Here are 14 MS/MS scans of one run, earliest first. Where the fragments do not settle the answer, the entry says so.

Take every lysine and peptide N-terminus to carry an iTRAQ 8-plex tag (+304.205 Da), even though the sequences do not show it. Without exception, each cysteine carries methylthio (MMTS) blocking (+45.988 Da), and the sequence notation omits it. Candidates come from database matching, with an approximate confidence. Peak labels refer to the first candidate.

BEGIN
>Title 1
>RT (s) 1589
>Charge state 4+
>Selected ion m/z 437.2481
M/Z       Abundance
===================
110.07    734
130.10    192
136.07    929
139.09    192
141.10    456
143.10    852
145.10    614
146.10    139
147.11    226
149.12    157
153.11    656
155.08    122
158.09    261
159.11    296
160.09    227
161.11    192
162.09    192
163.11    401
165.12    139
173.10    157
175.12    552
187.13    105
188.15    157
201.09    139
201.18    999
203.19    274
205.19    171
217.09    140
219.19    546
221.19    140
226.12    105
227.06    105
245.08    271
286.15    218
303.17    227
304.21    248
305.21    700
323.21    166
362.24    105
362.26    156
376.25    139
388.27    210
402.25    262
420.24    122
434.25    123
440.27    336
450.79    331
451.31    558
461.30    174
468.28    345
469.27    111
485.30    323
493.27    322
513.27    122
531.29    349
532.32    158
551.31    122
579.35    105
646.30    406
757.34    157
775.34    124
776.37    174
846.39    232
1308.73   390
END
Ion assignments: 175.12 y1 +R | 303.17 y2 +Q | 402.25 y3 +V | 531.29 y4 +E | 646.30 y5 +D | 775.34 y6 +E | 846.39 y7 +A | 468.28 b1 +Y | 450.79 b2++ +K | 286.15 y2-NH3 | 513.27 y4-H2O | 757.34 y6-H2O | 440.27 a1 | 136.07 Y immonium
Assignment: YKAEDEVQR (firm)
Modified residues: only the fixed ones
Elemental formula: C62[13C]14H124N20[15N]2O24

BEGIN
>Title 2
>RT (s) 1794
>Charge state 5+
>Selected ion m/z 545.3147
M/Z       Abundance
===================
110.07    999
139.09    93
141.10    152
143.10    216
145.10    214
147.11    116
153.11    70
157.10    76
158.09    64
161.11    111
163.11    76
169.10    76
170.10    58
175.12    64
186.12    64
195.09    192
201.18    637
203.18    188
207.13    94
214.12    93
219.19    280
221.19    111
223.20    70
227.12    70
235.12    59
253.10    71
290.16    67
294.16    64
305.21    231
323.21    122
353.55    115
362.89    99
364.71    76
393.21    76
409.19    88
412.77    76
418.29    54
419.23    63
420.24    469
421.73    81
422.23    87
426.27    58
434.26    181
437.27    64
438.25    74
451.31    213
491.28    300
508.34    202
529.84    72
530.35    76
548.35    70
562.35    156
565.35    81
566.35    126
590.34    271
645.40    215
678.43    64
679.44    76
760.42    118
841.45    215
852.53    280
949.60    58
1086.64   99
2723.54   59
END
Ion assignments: 451.31 y1 +K | 508.34 y2 +G | 645.40 y3 +H | 323.21 y3++ | 760.42 y4 +D | 420.24 b1 +D | 852.53 b2 +K | 949.60 b3 +P | 1086.64 b4 +H | 362.89 b4+++ | 421.73 y5-NH3++ | 110.07 H immonium | 305.21 cleaved tag
Assignment: DKPHVNVGTIGHVDHGK (firm)
Modified residues: only the fixed ones
Elemental formula: C99[13C]21H196N35[15N]3O33

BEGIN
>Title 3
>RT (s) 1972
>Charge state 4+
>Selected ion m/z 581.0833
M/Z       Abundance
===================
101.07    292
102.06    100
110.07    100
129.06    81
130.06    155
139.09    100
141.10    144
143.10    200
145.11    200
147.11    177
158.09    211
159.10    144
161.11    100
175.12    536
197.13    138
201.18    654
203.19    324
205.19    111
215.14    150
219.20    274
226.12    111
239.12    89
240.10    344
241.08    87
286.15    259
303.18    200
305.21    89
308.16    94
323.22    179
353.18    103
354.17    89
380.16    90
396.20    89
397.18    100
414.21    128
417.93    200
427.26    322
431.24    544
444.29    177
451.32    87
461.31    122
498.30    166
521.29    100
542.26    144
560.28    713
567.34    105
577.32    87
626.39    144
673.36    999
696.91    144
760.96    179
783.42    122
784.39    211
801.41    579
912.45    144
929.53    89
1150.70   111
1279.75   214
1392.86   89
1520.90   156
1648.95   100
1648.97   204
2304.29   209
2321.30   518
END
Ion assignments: 175.12 y1 +R | 303.18 y2 +Q | 431.24 y3 +Q | 560.28 y4 +E | 673.36 y5 +L | 801.41 y6 +Q | 461.31 b1 +R | 1150.70 b4 +KQE | 1279.75 b5 +E | 427.26 b5+++ | 1392.86 b6 +L | 696.91 b6++ | 1520.90 b7 +Q | 760.96 b7++ | 1648.95 b8 +Q | 158.09 y1-NH3 | 286.15 y2-NH3 | 414.21 y3-NH3 | 542.26 y4-H2O | 783.42 y6-H2O | 784.39 y6-NH3 | 912.45 y7-NH3 | 2321.30 precursor | 101.07 Q immonium | 102.06 E immonium | 305.21 cleaved tag
Assignment: RKQEELQQLEQQR (firm)
Modified residues: only the fixed ones
Elemental formula: C84[13C]14H169N31[15N]2O31

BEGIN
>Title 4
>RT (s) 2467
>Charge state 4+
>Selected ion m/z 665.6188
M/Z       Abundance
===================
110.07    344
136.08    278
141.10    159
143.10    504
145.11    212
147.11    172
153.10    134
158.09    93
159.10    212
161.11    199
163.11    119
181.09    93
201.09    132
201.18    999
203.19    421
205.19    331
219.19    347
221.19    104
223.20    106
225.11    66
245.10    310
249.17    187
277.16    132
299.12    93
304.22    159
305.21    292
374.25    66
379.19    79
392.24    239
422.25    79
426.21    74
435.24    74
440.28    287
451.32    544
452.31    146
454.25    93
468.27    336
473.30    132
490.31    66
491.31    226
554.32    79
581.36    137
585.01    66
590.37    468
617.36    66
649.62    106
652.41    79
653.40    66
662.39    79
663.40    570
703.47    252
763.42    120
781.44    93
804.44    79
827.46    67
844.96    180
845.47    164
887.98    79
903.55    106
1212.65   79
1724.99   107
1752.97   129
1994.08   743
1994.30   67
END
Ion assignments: 451.32 y1 +K | 663.40 y3 +PD | 454.25 y5++ +PM(+15.99) | 392.24 b1 +S | 491.31 b2 +V | 703.47 b4 +VL | 827.46 b13++ | 1752.97 b14 +V | 473.30 b2-H2O | 649.62 precursor-CH4SO++++ | 426.21 int(GRPD) | 110.07 H immonium | 305.21 cleaved tag
Assignment: SVVLMSHLGRPDGVPM(+15.99)PDK (good)
Modified residues: oxidation on M16
Elemental formula: C102[13C]14H195N31[15N]2O33S2

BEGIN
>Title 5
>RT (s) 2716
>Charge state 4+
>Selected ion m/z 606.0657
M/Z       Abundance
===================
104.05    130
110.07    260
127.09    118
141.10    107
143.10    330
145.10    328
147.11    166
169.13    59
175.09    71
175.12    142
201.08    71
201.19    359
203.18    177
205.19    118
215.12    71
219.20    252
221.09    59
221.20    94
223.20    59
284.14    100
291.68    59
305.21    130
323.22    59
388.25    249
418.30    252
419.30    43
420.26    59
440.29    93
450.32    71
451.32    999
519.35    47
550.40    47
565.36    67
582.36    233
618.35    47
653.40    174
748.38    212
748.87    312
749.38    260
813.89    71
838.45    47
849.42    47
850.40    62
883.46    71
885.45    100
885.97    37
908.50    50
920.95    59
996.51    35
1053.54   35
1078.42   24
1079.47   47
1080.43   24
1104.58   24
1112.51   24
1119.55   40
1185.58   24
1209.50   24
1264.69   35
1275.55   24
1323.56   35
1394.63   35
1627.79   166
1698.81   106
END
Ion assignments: 451.32 y1 +K | 582.36 y2 +M | 291.68 y2++ | 653.40 y3 +A | 418.30 b1 +L | 748.38 b10++ | 813.89 b11++ +M | 849.42 b12++ +A | 104.05 M immonium | 305.21 cleaved tag
Assignment: LAEQAERYDDMAAAMK (good)
Modified residues: only the fixed ones
Elemental formula: C89[13C]14H169N27[15N]2O33S2

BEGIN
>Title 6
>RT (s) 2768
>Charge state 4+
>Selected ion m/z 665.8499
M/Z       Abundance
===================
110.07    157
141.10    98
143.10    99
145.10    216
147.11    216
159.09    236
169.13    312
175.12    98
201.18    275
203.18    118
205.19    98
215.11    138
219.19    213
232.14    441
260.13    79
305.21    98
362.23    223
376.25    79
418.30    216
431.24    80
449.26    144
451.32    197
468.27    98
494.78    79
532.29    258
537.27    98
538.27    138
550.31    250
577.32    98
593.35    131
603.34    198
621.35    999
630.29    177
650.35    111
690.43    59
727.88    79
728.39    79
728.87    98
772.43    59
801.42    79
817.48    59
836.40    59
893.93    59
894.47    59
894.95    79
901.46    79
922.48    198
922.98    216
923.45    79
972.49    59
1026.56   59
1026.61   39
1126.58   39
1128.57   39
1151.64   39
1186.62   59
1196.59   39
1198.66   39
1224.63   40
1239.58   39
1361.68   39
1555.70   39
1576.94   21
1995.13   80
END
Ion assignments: 175.12 y1 +R | 232.14 y2 +G | 727.88 y12++ | 801.42 y13++ +F | 893.93 y16++ +GGA | 362.23 b1 +G | 449.26 b2 +S | 550.31 b3 +T | 621.35 b4 +A | 817.48 b6 +PV | 215.11 y2-NH3 | 532.29 b3-H2O | 603.34 b4-H2O | 593.35 a4 | 159.09 W immonium
Assignment: GSTAPVGGGAFPTIVEREPWDGR (good)
Modified residues: only the fixed ones
Elemental formula: C111[13C]7H182N33[15N]O36

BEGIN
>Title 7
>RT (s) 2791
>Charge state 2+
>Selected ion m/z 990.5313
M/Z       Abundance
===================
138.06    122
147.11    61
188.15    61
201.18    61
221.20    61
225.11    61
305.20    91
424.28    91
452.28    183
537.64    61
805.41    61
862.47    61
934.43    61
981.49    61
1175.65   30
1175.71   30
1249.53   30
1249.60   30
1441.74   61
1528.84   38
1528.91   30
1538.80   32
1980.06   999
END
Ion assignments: 862.47 y8 | 1175.65 y11 +EIA | 1441.74 y13 +HE | 452.28 b1 +F | 805.41 b4 +SHE | 1249.60 b8 | 424.28 a1
Assignment: FSHEEIAMATVTALR (good)
Modified residues: only the fixed ones
Elemental formula: C80[13C]7H142N23[15N]O26S

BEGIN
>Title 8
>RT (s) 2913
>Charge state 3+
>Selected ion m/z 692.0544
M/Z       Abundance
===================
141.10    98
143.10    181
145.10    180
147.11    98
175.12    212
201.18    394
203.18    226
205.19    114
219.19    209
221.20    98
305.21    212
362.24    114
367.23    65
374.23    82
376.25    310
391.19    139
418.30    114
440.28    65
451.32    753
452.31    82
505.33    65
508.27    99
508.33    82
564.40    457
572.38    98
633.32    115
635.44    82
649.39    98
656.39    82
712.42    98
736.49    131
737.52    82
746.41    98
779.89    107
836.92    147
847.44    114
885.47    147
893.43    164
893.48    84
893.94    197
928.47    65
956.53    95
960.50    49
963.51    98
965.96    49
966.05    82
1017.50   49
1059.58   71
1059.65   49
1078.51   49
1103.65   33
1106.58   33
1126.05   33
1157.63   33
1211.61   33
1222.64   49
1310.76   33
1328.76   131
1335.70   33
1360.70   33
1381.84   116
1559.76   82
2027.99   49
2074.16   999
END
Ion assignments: 175.12 y1 +R | 391.19 y3 +SE | 633.32 y5 +LE | 746.41 y6 +L | 847.44 y7 +T | 1059.58 y9 +VL | 1360.70 y12 +EGD | 508.27 b7++ | 1328.76 b10 +VLT | 1157.63 y10-NH3 | 712.42 b11-H2O++
Assignment: GPVREGDVLTLLESER (good)
Modified residues: only the fixed ones
Elemental formula: C82[13C]7H152N25[15N]O30

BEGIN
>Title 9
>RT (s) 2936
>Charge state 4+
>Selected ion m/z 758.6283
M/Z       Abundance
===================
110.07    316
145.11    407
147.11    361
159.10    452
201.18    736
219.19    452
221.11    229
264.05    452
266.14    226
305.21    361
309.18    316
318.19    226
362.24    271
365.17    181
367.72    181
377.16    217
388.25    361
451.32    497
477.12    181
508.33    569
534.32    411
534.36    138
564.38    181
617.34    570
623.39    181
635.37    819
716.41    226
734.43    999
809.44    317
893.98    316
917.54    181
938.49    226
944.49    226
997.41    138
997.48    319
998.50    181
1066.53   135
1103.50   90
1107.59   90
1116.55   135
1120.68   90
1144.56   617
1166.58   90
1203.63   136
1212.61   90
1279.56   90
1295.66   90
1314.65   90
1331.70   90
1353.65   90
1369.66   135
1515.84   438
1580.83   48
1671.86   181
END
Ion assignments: 451.32 y1 +K | 508.33 y2 +G | 809.44 y4 +WD | 938.49 y5 +E | 1066.53 y6 +Q | 1671.86 y12 | 944.49 y14++ +TD | 534.32 b2 +TQ | 635.37 b3 +T | 734.43 b4 +V | 997.48 b6 +CN | 1144.56 b7 +F | 1314.65 y8-NH3 | 617.34 b3-H2O | 1103.50 b17-NH3++ | 1116.55 a7 | 264.05 int(CN) | 110.07 H immonium
Assignment: TQTVCNFTDGALVQHQEWDGK (firm)
Modified residues: only the fixed ones
Elemental formula: C117[13C]14H203N35[15N]2O41S2

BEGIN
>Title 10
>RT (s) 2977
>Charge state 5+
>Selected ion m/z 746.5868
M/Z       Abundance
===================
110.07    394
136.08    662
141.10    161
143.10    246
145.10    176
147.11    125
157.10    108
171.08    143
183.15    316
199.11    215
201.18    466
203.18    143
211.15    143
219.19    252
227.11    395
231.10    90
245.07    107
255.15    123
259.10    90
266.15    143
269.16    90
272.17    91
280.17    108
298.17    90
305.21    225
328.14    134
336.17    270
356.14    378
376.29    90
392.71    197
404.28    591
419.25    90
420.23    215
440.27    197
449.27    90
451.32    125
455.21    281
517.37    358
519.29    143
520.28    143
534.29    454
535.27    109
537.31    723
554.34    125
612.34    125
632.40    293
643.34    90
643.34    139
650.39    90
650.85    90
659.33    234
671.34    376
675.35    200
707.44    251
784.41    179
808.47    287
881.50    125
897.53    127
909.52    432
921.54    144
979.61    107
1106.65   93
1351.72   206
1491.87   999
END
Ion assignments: 451.32 y1 +K | 1351.72 y9 | 404.28 b1 +V | 517.37 b2 +L | 632.40 b3 +D | 909.52 b5 +NY | 376.29 a1 | 881.50 a5 | 136.08 Y immonium
Assignment: VLDNYLTSPLPEEVDETSAEDEGVSQRK (tentative)

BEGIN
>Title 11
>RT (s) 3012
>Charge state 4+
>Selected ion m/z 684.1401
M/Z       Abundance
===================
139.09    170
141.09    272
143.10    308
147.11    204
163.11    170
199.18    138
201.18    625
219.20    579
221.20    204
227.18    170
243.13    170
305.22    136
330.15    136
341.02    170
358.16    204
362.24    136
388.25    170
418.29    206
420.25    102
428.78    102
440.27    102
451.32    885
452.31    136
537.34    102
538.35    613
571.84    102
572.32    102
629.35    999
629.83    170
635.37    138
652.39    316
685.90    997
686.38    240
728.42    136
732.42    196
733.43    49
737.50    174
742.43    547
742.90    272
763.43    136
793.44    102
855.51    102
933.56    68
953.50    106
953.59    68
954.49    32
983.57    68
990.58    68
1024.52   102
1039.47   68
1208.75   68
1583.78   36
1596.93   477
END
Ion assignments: 451.32 y1 +K | 538.35 y2 +S | 652.39 y3 +N | 1024.52 y6 +EDQ | 737.50 b1 +K | 571.84 b4++ +FEE | 629.35 b5++ +D | 685.90 b6++ +L | 742.43 b7++ +L | 1596.93 b8 +L | 855.51 b9++ +L | 635.37 y3-NH3 | 763.43 y4-NH3 | 733.43 b7-H2O++ | 243.13 int(LE) | 358.16 int(EDL)
Assignment: KFEEDLLLLEDQNSK (firm)
Modified residues: only the fixed ones
Elemental formula: C101[13C]21H201N28[15N]3O38

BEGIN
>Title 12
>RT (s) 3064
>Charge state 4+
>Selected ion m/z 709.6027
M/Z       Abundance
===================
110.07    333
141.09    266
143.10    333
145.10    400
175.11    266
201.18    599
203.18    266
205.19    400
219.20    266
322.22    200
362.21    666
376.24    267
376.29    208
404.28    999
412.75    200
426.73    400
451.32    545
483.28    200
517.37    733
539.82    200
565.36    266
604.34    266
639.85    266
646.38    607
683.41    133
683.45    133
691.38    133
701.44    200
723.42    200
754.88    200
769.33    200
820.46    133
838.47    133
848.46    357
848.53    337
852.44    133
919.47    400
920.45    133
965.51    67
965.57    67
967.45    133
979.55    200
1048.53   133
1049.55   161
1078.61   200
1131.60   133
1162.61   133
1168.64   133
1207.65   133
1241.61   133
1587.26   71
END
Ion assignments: 451.32 y1 +K | 565.36 y3 +GG | 723.42 y5 +GT | 362.21 y5++ | 754.88 y12++ | 404.28 b1 +V | 517.37 b2 +I | 848.53 b5 +PSF | 979.55 b6 +M | 820.46 y6-NH3 | 683.45 b4-H2O | 376.29 a1 | 110.07 H immonium
Assignment: VIPSFMCQAGDFTNHNGTGGK (good)
Modified residues: only the fixed ones
Elemental formula: C108[13C]14H191N33[15N]2O36S3

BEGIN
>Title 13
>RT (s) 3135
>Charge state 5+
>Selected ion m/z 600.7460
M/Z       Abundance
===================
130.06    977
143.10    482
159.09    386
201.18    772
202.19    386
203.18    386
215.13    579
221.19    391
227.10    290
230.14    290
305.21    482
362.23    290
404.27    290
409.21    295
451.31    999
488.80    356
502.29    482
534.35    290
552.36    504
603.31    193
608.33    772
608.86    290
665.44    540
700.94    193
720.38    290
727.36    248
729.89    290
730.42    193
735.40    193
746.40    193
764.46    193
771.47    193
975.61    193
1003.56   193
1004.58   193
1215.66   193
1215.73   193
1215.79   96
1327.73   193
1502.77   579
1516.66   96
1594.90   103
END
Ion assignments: 451.31 y1 +K | 552.36 y2 +T | 665.44 y3 +L | 700.94 y10++ | 404.27 b1 +V | 1003.56 b6 | 502.29 b6++ | 1215.66 b8 +PD | 608.33 b8++ | 1502.77 b10 +WT | 534.35 y2-H2O | 771.47 b4-NH3 | 159.09 W immonium | 305.21 cleaved tag
Assignment: VREVSQPDWTPPPEVTLVLTK (good)
Modified residues: only the fixed ones
Elemental formula: C123[13C]14H223N33[15N]2O39

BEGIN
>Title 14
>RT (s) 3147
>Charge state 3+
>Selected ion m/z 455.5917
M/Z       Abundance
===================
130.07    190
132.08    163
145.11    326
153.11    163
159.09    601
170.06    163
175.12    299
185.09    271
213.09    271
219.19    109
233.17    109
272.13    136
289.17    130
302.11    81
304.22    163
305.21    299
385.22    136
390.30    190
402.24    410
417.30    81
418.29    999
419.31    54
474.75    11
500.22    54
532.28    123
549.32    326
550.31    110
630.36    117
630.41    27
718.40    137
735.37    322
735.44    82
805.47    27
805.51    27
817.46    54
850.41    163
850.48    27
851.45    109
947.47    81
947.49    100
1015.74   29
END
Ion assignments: 175.12 y1 +R | 289.17 y2 +N | 402.24 y3 +L | 549.32 y4 +F | 850.41 y6 +DW | 947.47 y7 +P | 418.29 b1 +I | 630.36 b3 +PD | 272.13 y2-NH3 | 385.22 y3-NH3 | 532.28 y4-NH3 | 390.30 a1 | 302.11 int(DW) | 159.09 W immonium | 305.21 cleaved tag
Assignment: IPDWFLNR (firm)
Modified residues: only the fixed ones
Elemental formula: C58[13C]7H97N16[15N]O15

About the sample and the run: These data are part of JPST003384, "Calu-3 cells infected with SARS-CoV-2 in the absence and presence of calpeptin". The analysed material came from Homo sapiens. Experimental condition: strain: Calu-3; material: cells. Protein digestion was performed with trypsin. Spectra from TripleTOF 5600.